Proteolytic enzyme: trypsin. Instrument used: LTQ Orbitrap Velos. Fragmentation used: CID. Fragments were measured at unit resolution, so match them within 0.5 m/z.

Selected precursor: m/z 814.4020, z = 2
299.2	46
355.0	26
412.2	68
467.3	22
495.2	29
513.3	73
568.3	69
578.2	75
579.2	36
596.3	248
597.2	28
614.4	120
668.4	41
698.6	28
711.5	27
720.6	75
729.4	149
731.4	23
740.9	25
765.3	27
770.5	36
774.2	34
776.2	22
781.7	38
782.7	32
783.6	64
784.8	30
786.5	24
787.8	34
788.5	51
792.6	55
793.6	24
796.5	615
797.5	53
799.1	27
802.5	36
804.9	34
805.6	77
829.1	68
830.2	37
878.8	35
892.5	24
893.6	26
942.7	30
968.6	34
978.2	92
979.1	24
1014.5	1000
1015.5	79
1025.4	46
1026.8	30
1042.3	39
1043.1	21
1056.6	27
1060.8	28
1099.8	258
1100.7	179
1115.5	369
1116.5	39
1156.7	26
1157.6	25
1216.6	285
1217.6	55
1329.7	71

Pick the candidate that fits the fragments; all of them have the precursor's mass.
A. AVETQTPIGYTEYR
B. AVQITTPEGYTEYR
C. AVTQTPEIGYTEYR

The peptide is AVQITTPEGYTEYR (B). A count of matched b and y ions gives 8 for A, 15 for B and 7 for C.

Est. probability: 99%
Assignments: 299.2 -> b3, 467.3 -> y3, 513.3 -> b5, 568.3 -> y4, 596.3 -> b6-H2O, 597.2 -> b6-H2O 13C, 614.4 -> b6, 711.5 -> b7, 729.4 -> y12^2+, 731.4 -> y5, 788.5 -> y6, 1014.5 -> y8, 1015.5 -> y8 13C, 1115.5 -> y9, 1116.5 -> y9 13C, 1216.6 -> y10, 1217.6 -> y10 13C, 1329.7 -> y11